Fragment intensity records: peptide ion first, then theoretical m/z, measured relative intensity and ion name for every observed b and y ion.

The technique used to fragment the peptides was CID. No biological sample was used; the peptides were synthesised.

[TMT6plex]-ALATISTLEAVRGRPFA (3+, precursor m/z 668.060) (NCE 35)
245.642|6 y4^2+
301.207|25 b1
334.176|16 y3
401.738|12 y7^2+
414.291|25 b2
437.256|31 y8^2+
485.328|31 b3
490.277|6 y4
547.299|53 y5
558.320|12 y10^2+
586.376|69 b4
608.844|6 y11^2+
652.359|16 y12^2+
699.460|31 b5
708.902|6 y13^2+
728.440|22 b12^2+
756.951|16 b13^2+
759.425|22 y14^2+
786.492|41 b6
794.944|66 y15^2+
802.468|3 y7
835.002|38 b14^2+
851.486|100 y16^2+
873.505|9 y8
887.540|81 b7
1000.624|6 b8
1002.548|3 y9
1129.667|19 b9
1200.704|6 b10

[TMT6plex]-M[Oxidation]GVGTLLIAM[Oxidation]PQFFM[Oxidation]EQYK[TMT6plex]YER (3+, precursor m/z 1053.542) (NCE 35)
917.533|100 b7
955.969|100 y12^2+
1030.617|100 b8

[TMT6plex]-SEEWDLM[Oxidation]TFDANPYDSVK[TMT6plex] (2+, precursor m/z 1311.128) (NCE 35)
376.276|8 y1
446.245|6 b2
475.344|3 y2
562.376|72 y3
575.287|17 b3
677.403|8 y4
761.367|14 b4
840.466|3 y5
876.394|100 b5
937.519|67 y6
989.478|36 b6
1051.562|19 y7
1122.599|97 y8
1136.513|14 b7
1237.561|33 b8
1384.629|25 b9
1485.742|25 y11
1499.656|47 b10
1570.693|11 b11
1632.778|8 y12
1684.736|25 b12
1745.862|19 y13
1860.889|6 y14

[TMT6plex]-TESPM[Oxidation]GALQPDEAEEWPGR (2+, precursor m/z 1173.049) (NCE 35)
460.260|25 b2
515.273|38 y4
547.292|38 b3
644.315|25 y5
844.395|38 y7
919.439|12 b7
973.437|100 y8
1032.523|25 b8
1160.582|25 b9
1185.517|75 y10
1313.576|12 y11
1372.662|50 b11
1426.660|25 y12
1501.704|12 b12
1554.718|12 y14
1798.807|12 y16
1830.827|12 b15

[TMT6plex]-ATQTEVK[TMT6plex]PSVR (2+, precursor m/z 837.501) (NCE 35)
274.187|2 y2
301.207|18 b1
402.255|14 b2
457.803|4 y6^2+
458.272|41 y4
530.314|19 b3
572.848|3 y8^2+
608.869|27 b7^2+
631.361|15 b4
636.877|2 y9^2+
657.395|4 b8^2+
687.401|25 y10^2+
700.911|11 b9^2+
750.445|30 b10^2+
760.404|95 b5
815.530|100 y5
859.472|17 b6
914.598|55 y6
1043.641|22 y7
1144.689|35 y8
1216.730|46 b7
1272.747|15 y9
1313.783|2 b8
1373.795|32 y10
1400.815|4 b9
1499.883|17 b10

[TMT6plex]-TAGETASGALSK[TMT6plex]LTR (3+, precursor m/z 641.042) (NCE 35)
276.167|6 y2
331.218|15 b1
389.251|6 y3
402.255|12 b2
417.274|3 y5^2+
459.276|12 b3
473.816|6 y6^2+
509.335|9 y7^2+
537.845|15 y8^2+
581.361|12 y9^2+
588.319|44 b4
616.880|12 y10^2+
667.404|71 y11^2+
689.367|24 b5
731.925|6 y12^2+
746.509|9 y4
760.404|65 b6
766.938|44 b12^2+
795.954|88 y14^2+
823.480|38 b13^2+
833.541|24 y5
847.436|21 b7
874.004|100 b14^2+
904.457|15 b8
946.625|12 y6
975.494|24 b9
1017.662|6 y7
1074.683|12 y8
1088.578|6 b10
1161.715|12 y9
1232.752|6 y10
1333.800|3 y11

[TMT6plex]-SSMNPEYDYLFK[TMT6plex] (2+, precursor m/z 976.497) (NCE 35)
376.276|63 y1
523.344|26 y2
535.275|4 b3
603.816|11 y7^2+
636.428|15 y3
649.318|13 b4
652.342|2 y8^2+
709.364|4 y9^2+
746.370|9 b5
774.884|7 y10^2+
799.492|100 y4
818.400|9 y11^2+
875.413|17 b6
914.518|37 y5
1038.476|4 b7
1077.582|22 y6
1153.503|52 b8
1206.624|4 y7
1303.677|50 y8
1316.567|7 b9
1417.720|11 y9
1429.651|13 b10
1576.719|11 b11

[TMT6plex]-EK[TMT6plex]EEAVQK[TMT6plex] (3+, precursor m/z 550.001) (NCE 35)
302.205|1 y3^2+
337.724|8 y4^2+
359.213|23 b1
376.276|45 y1
402.245|1 y5^2+
423.260|40 b3^2+
466.766|4 y6^2+
487.782|100 b4^2+
504.334|55 y2
523.300|78 b5^2+
572.834|52 b6^2+
603.403|33 y3
636.864|43 b7^2+
645.395|52 y7^2+
674.440|36 y4
716.471|3 b2
803.482|16 y5
932.525|7 y6
974.556|4 b4
1045.593|4 b5
1144.661|7 b6
1272.720|2 b7

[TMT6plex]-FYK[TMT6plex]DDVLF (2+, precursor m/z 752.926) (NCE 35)
377.239|2 b1
483.279|1 y6^2+
506.797|29 b4^2+
540.302|1 b2
564.310|100 b5^2+
613.845|31 b6^2+
670.387|26 b7^2+
965.551|1 y6
1127.614|1 b5
1128.614|3 y7
1226.682|1 b6

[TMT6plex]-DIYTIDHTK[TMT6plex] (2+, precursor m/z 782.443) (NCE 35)
345.197|22 b1
376.276|16 y1
458.281|15 b2
477.323|16 y2
544.285|3 b7^2+
553.806|1 y7^2+
594.809|3 b8^2+
610.348|5 y8^2+
614.382|86 y3
621.345|18 b3
722.392|15 b4
729.409|27 y4
835.476|12 b5
842.493|10 y5
943.541|17 y6
950.503|100 b6
1087.562|10 b7
1106.604|15 y7
1188.610|5 b8
1219.688|12 y8

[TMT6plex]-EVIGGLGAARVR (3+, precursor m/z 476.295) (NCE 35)
175.119|25 y1
251.166|2 y4^2+
274.187|9 y2
359.213|13 b1
371.738|11 y7^2+
430.288|6 y3
458.281|44 b2
485.301|15 y10^2+
501.326|10 y4
534.835|35 y11^2+
571.365|23 b3
572.363|9 y5
577.348|100 b10^2+
626.882|54 b11^2+
628.387|26 b4
629.384|23 y6
685.408|97 b5
742.468|2 y7
798.492|15 b6
799.490|3 y8
855.514|11 b7
856.511|6 y9
926.551|2 b8
997.588|2 b9